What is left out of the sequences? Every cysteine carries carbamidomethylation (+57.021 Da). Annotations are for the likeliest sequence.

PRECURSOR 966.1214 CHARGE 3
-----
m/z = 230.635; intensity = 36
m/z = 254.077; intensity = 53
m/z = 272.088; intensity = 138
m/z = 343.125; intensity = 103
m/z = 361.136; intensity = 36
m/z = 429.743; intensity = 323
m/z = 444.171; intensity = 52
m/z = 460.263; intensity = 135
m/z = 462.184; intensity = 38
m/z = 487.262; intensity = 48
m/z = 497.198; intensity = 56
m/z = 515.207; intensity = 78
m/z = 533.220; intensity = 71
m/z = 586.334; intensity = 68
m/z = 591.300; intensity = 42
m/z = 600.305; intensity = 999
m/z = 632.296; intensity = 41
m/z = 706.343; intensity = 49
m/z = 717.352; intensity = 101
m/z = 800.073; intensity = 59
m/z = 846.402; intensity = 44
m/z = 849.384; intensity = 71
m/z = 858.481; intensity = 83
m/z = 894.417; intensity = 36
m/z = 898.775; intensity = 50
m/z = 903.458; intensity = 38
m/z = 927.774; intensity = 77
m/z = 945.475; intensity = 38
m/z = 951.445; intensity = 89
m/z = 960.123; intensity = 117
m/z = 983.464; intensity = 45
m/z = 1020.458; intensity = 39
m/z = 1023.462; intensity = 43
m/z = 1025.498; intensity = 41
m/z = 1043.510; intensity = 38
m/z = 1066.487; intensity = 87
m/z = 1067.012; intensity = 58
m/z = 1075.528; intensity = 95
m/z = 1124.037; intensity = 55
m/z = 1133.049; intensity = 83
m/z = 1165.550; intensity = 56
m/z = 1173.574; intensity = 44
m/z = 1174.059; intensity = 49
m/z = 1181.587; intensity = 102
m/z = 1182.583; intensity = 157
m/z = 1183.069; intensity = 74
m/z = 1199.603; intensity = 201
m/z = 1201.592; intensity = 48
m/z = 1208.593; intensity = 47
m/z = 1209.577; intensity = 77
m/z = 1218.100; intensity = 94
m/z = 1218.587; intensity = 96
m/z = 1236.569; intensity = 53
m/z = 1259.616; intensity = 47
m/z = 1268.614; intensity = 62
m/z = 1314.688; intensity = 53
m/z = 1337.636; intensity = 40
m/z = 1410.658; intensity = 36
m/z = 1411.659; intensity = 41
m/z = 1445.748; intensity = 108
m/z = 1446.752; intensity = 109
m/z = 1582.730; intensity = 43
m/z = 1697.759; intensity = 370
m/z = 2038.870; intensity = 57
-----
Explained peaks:
460.263 y3 +RER
230.635 y3(2+)
858.481 y7
429.743 y7(2+)
487.262 y8(2+) +D
1199.603 y10 +PE
600.305 y10(2+)
706.343 y12(2+) +PD
903.458 y15(2+) +THR
983.464 y16(2+) +C
1075.528 y18(2+) +AI
1133.049 y19(2+) +D
1182.583 y20(2+) +V
1218.100 y21(2+) +A
1268.614 y22(2+) +T
898.775 y24(3+) +SA
927.774 y25(3+) +S
361.136 b4
462.184 b5 +T
533.220 b6 +A
632.296 b7 +V
1582.730 b15
1697.759 b16 +D
849.384 b16(2+)
2038.870 b19 +PED
1181.587 y10-H2O
591.300 y10-H2O(2+)
1067.012 y18-NH3(2+)
1124.037 y19-H2O(2+)
1173.574 y20-H2O(2+)
1174.059 y20-NH3(2+)
1209.577 y21-NH3(2+)
1259.616 y22-H2O(2+)
272.088 b3-H2O
343.125 b4-H2O
444.171 b5-H2O
515.207 b6-H2O
960.123 parent-H2O(3+)
Top candidate: DSSATAVDAICTHRPDPEDLGLDRER, 99%
Calculated monoisotopic mass: 2895.3417 Da; Explained intensity: 73%; From protein: Mucin-16 (MUC16, Q8WXI7); Protein's organism: Homo sapiens; Neutral mass: 2895.342 Da; Order not fixed by the main ion series: S3-A4, A9-I10, T12-R14, P17-E18, L20-D23, R24-R26

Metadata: Source organism: Homo sapiens. Conditions of this sample: material: high-grade serous ovarian tumour tissue; clinical group: high-grade serous ovarian cancer. Digested with trypsin. How were the ions fragmented? By HCD.